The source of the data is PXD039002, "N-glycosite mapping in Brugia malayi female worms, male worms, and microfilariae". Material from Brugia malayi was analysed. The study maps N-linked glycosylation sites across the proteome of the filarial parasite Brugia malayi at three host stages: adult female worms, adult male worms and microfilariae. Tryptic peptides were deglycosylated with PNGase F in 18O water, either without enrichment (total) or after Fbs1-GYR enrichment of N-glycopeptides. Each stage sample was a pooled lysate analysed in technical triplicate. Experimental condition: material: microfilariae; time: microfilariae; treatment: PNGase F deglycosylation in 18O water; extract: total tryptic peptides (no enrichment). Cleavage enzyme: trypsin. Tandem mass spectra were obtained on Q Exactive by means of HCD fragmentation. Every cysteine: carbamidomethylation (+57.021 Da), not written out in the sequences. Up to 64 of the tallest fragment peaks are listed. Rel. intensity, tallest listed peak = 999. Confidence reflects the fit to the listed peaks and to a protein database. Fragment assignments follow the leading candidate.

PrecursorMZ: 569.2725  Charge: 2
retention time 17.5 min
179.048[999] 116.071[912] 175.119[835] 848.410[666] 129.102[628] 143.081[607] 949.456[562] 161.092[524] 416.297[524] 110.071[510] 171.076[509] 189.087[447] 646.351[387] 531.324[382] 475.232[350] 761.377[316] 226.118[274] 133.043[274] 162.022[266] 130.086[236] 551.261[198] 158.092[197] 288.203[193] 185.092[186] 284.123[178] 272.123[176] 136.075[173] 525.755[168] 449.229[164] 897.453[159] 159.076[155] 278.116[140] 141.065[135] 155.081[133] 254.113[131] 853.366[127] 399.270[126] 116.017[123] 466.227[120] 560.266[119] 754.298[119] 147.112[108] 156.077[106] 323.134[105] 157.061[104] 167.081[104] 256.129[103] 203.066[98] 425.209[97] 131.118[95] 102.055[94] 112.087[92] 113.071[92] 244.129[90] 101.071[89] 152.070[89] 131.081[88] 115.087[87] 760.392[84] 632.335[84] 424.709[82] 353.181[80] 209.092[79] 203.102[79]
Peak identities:
112.09  R-NH3 immonium
158.09  y(1)-NH3
161.09  a(2)
171.08  b(2)-H2O
175.12  y(1)
185.09  int(TT-H2O)
189.09  b(2)
203.07  int(SD)
203.10  int(TT)
244.13  int(DK)
272.12  b(3)-H2O
288.20  y(2)
399.27  y(3)-NH3
416.30  y(3)
424.71  y(7)++
466.23  y(8)-H2O++
475.23  y(8)++
525.76  y(9)++
531.32  y(4)
560.27  p-H2O++
646.35  y(5)
761.38  y(6)
848.41  y(7)
949.46  y(8)
First choice: STTSDDDKLR
Confidence: 99%
Modified residues: none; Share of listed intensity explained: 46%; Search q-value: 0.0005; Protein: BMA-WAH-1 (bma-wah-1, A0A0K0JQ16); Protein positions: 36-45; Organism: Brugia malayi; Measured neutral mass: 1136.530 Da; Residues whose order the peaks leave open: none